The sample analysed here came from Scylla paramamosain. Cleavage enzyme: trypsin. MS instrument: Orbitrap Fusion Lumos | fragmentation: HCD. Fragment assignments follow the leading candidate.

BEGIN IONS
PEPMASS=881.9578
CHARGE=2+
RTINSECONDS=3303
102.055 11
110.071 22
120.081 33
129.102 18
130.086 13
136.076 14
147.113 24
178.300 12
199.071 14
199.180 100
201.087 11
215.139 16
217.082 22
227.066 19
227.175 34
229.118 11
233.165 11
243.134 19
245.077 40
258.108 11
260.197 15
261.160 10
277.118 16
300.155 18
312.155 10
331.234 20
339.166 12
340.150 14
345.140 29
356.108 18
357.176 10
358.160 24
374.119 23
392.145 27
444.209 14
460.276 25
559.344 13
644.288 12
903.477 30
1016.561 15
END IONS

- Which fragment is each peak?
  y1 +K (147.11); y2 +I (260.20); y3 +A (331.23); y4 +E (460.28); y5 +V (559.34); y8 +SEQ (903.48); y9 +L (1016.56); b2 +LL (227.18); y1-H2O (129.10); y1-NH3 (130.09); a2 (199.18); internal VEA (300.16); internal EQV-H2O (339.17); internal LED-H2O (340.15); internal SEQ (345.14); internal EDE-H2O (356.11); internal EQV (357.18); internal LED (358.16); internal EDE (374.12); internal DEF (392.15); internal SEQV (444.21); imm. E (102.06); imm. F (120.08)

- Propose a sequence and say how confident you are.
  LLEDEFLSEQVEAIK
Chance of being right: 0.99

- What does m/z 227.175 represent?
  m/z 227.175 is identified as b2, representing the first 2 residues (LL), charge 1+.

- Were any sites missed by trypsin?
  None were missed.

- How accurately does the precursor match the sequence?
  Theoretical m/z = 881.9591, thus error = -1.5 ppm.